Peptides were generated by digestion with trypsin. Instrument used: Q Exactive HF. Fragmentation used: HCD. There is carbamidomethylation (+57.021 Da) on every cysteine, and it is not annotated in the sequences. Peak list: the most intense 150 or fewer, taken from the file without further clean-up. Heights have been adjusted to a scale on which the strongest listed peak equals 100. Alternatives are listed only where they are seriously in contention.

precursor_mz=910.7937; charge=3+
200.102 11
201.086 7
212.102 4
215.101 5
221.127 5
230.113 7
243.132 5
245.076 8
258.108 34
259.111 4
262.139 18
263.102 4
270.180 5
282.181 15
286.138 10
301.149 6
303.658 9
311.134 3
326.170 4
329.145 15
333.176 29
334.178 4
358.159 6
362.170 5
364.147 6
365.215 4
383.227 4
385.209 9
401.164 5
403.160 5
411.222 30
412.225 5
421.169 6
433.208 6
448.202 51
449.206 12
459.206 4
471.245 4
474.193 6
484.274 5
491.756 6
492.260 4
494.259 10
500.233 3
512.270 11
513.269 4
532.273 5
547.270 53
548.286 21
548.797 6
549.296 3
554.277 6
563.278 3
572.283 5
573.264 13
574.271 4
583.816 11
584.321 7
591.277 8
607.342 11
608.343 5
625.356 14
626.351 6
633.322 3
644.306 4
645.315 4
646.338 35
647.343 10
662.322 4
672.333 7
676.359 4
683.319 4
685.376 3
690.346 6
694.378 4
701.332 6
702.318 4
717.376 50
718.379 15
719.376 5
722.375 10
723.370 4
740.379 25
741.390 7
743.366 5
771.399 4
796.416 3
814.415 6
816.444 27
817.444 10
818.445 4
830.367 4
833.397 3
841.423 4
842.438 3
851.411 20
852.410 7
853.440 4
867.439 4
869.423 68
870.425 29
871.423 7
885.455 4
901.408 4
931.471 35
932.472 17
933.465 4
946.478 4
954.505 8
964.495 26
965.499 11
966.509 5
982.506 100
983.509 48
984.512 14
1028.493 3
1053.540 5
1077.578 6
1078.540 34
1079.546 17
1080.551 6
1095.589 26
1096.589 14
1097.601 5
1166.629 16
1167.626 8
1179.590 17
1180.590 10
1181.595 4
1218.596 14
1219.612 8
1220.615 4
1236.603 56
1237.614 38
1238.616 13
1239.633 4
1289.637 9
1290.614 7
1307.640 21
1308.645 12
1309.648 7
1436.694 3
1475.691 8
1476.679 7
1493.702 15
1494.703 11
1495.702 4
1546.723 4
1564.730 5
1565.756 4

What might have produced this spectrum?
PALETLDELLAAGEAGTFDVAVVDADK - very high

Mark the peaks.
200.102  int AAG
201.086  int EA
212.102  int AGT-H2O
215.101  int DV
230.113  int AGT
243.132  int LE
245.076  int DE
258.108  int AGE
259.111  int AGE iso1
262.139  y2
263.102  int FD
270.180  int VAV
282.181  b3
286.138  int DVA
329.145  int AAGE
333.176  y3
334.178  y3 iso1
358.159  int LDE
362.170  int FDV
364.147  int TFD
383.227  a4
385.209  int DVAV
401.164  int VDAD
411.222  b4
412.225  b4 iso1
421.169  int GTFD
433.208  int FDVA
448.202  y4
449.206  y4 iso1
459.206  int ETLD
471.245  int LDEL
484.274  a5
494.259  b5-H2O
512.270  b5
513.269  b5 iso1
547.270  y5
607.342  b6-H2O
608.343  b6-H2O iso1
625.356  b6
646.338  y6
647.343  y6 iso1
717.376  y7
718.379  y7 iso1
719.376  y7 iso2
722.375  b7-H2O
740.379  b7
816.444  y8
817.444  y8 iso1
818.445  y8 iso2
841.423  a8
851.411  b8-H2O
852.410  b8-H2O iso1
869.423  b8
870.425  b8 iso1
871.423  b8 iso2
931.471  y9
932.472  y9 iso1
954.505  a9
964.495  b9-H2O
965.499  b9-H2O iso1
966.509  b9-H2O iso2
982.506  b9
983.509  b9 iso1
984.512  b9 iso2
1077.578  b10-H2O
1078.540  y10
1079.546  y10 iso1
1080.551  y10 iso2
1095.589  b10
1096.589  b10 iso1
1097.601  b10 iso2
1166.629  b11
1167.626  b11 iso1
1179.590  y11
1180.590  y11 iso1
1181.595  y11 iso2
1218.596  y12-H2O
1236.603  y12
1237.614  y12 iso1
1238.616  y12 iso2
1289.637  y13-H2O
1290.614  y13-NH3
1307.640  y13
1308.645  y13 iso1
1309.648  y13 iso2
1436.694  y14
1475.691  y15-H2O
1493.702  y15
1494.703  y15 iso1
1495.702  y15 iso2
1546.723  y16-H2O
1564.730  y16

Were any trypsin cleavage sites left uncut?
No missed sites.

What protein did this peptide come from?
Catechol O-methyltransferase domain-containing protein 1 (COMTD1, Q86VU5, Homo sapiens), residues 162 to 188.

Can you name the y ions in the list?
y2, y3, y4, y5, y6, y7, y8, y9, y10, y11, y12, y13, y14, y15 and y16.